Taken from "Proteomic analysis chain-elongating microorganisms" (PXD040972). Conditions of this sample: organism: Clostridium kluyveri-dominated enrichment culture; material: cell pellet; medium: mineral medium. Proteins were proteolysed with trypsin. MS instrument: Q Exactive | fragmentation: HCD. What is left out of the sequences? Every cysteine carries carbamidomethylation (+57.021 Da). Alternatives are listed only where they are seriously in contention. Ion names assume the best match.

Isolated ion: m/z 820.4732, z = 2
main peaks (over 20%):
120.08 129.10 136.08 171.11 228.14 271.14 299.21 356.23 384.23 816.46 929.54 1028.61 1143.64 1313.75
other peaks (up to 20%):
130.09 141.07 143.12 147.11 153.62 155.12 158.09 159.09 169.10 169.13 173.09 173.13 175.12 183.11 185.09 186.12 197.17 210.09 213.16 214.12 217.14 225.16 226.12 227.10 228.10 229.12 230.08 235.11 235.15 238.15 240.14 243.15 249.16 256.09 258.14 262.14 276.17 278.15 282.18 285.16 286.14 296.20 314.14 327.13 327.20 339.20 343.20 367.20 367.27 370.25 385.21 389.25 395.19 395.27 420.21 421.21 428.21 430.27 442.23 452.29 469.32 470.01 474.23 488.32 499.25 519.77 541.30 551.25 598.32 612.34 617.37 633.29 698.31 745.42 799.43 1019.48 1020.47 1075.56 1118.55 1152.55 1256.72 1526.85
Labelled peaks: 175.12 [y1 +R], 276.17 [y2 +T], 389.25 [y3 +L], 488.32 [y4 +V], 617.37 [y5 +E], 745.42 [y6 +Q], 816.46 [y7 +A], 929.54 [y8 +I], 1028.61 [y9 +V], 1143.64 [y10 +D], 1256.72 [y11 +I], 1313.75 [y12 +G], 1526.85 [y15 +GGV], 171.11 [b2 +IG], 228.14 [b3 +G], 327.20 [b4 +V], 384.23 [b5 +G], 612.34 [b7 +ID], 158.09 [y1-NH3], 799.43 [y7-NH3], 143.12 [a2], 299.21 [a4], 356.23 [a5], 213.16 [internal VI], 214.12 [internal GGV], 229.12 [internal ID], 271.14 [internal GGVG], 286.14 [internal GID], 385.21 [internal VGID], 442.23 [internal IAQE]
Best candidate: IGGVGIDVIAQEVLTR (confidence 0.99)
Modifications: none | Calculated monoisotopic mass: 1638.9305 Da | Precursor error: +0.8 ppm | Cleavages seen: 15 of 15